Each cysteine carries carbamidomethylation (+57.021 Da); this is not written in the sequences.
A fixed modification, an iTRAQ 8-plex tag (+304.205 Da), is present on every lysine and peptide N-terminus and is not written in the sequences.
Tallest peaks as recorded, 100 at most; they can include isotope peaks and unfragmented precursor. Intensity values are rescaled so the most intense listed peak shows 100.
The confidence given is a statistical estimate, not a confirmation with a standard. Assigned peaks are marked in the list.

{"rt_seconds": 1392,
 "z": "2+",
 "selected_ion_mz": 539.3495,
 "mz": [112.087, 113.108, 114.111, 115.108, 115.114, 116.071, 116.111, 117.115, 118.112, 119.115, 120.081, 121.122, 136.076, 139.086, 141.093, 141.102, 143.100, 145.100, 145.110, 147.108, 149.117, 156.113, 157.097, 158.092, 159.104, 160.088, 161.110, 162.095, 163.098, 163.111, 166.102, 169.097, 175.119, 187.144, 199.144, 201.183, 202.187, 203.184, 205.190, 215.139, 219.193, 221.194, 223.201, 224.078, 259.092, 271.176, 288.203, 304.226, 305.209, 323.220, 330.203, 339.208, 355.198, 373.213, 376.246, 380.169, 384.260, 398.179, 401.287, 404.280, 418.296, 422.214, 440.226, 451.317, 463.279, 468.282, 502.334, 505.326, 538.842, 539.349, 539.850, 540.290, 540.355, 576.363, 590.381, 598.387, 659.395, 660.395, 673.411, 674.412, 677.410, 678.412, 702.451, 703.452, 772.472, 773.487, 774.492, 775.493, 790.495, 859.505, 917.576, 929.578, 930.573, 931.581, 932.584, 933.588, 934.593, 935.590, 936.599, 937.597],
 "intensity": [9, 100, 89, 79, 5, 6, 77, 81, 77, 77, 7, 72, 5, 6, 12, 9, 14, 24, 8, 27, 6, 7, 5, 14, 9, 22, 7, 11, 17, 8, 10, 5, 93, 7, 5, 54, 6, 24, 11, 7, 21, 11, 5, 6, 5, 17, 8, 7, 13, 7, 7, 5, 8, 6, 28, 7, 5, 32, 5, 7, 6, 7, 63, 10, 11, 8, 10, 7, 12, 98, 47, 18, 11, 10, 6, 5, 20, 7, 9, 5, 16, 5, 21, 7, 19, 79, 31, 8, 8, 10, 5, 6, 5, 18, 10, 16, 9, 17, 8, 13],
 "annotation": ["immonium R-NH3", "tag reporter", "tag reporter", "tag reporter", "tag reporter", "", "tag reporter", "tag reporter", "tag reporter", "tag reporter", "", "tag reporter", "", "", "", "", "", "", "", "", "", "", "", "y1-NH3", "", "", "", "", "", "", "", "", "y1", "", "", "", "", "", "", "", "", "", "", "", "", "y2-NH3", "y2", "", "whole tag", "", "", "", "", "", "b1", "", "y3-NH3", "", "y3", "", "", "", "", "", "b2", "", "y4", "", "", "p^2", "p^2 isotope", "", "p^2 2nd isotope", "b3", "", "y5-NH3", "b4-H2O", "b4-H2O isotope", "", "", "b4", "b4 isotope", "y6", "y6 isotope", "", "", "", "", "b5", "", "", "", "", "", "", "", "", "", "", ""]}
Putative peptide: ASITILR
Match confidence: 99%
Precursor mass error: -1.5 ppm
Share of listed intensity explained: 56%
Bond coverage: 6 of 6
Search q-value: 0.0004
Protein match: Universal stress protein (MAE_48380, B0JVR7)
Location: 31-37
Taxon: Microcystis aeruginosa

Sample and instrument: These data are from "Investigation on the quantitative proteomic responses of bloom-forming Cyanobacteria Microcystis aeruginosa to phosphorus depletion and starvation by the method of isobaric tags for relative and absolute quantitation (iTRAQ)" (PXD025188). The material is from Microcystis aeruginosa. Digestion was done with trypsin. The instrument in this experiment was Q Exactive HF; ions were fragmented by HCD.